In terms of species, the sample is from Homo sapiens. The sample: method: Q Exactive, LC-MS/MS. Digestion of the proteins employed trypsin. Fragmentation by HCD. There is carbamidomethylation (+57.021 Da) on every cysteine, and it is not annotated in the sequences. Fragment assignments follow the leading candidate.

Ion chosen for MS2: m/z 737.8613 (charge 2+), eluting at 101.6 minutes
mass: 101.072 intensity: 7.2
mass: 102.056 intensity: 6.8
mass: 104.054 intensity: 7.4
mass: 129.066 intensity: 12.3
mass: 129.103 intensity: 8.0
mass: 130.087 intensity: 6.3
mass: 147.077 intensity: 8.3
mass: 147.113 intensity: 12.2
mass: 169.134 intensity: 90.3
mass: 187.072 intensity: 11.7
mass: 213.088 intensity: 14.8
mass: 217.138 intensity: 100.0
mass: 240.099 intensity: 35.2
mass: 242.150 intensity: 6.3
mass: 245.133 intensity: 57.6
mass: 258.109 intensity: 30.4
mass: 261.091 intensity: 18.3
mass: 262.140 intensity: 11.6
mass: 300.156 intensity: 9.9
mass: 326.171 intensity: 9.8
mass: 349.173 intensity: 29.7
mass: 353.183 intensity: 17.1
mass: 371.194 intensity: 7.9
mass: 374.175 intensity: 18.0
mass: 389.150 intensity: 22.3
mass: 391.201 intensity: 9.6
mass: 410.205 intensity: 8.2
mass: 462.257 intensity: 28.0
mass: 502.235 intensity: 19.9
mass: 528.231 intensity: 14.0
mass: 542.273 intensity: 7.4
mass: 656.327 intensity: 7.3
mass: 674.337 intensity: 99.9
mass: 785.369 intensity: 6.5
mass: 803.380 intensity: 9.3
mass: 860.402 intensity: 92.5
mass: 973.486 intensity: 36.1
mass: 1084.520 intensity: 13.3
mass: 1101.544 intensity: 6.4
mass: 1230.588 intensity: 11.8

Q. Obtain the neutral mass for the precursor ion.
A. 1473.708 Da, found by subtracting 1.00728 from the m/z and multiplying the difference by 2.

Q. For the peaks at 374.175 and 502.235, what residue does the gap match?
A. Taking the difference yields 128.060, in agreement with glutamine (Q), residue mass 128.059.

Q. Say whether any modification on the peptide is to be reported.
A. None.

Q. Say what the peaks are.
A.
  147.11 y1+
  262.14 y2+
  349.17 y3+
  462.26 y4+
  674.34 y6+
  803.38 y7+
  860.40 y8+
  973.49 y9+
  1101.54 y10+
  1230.59 y11+
  245.13 b2+
  374.18 b3+
  502.24 b4+
  129.10 y1-H2O+
  130.09 y1-NH3+
  656.33 y6-H2O+
  785.37 y7-H2O+
  1084.52 y10-NH3+
  542.27 y10-H2O++
  217.14 a2+
  187.07 GE internal
  213.09 PD internal
  240.10 EQ-H2O internal
  242.15 QL internal
  258.11 EQ internal
  261.09 ME internal
  300.16 LGE internal
  326.17 PDL internal
  353.18 EQL-H2O internal
  371.19 EQL internal
  389.15 MEQ internal
  528.23 PDLSD internal
  101.07 imm. Q
  102.06 imm. E
  104.05 imm. M

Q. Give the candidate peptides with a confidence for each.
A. LMEQLGEPDLSDK
How sure: 99%

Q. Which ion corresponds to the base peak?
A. mz=217.138; ion=a2+; description=the first 2 residues (LM), charge 1+, minus CO

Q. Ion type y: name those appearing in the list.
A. y1, y2, y3, y4, y6, y7, y8, y9, y10 and y11.